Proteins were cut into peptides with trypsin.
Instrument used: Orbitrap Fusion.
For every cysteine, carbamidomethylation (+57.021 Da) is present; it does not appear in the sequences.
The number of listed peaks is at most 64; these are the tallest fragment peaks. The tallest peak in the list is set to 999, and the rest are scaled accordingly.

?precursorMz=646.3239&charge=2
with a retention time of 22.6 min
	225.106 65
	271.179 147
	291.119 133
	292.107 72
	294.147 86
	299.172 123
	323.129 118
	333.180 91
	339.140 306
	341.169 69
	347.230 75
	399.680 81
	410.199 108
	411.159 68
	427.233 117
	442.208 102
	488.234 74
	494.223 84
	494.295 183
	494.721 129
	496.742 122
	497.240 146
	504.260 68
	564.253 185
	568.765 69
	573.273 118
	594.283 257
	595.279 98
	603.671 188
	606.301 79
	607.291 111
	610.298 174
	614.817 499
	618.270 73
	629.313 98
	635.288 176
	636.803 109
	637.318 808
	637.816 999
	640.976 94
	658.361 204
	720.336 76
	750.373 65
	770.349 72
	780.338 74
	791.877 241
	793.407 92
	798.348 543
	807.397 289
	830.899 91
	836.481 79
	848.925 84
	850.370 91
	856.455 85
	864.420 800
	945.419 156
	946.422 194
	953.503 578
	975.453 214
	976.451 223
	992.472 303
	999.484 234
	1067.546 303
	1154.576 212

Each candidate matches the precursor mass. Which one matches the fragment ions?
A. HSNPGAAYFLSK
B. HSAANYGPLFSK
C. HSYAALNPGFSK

Option A: HSNPGAAYFLSK.

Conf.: 0.99
Assignments: 339.140 b(3); 347.230 y(3); 399.680 b(8)^2; 494.295 y(4); 564.253 b(6); 573.273 b(11)^2; 607.291 a(7); 618.270 b(7)-NH3; 635.288 b(7); 637.318 precursor-H2O^2; 637.816 precursor-NH3^2; 780.338 b(8)-H2O; 798.348 b(8); 856.455 y(8); 945.419 b(9); 953.503 y(9); 1067.546 y(10); 1154.576 y(11)
Looks chimeric with: AGGLQGGGVNFDAK, charge 2, m/z 645.82; its peaks: 299.172 b(4); 594.283 y(5); 750.373 y(7); 807.397 y(8); 864.420 y(9); 992.472 y(10)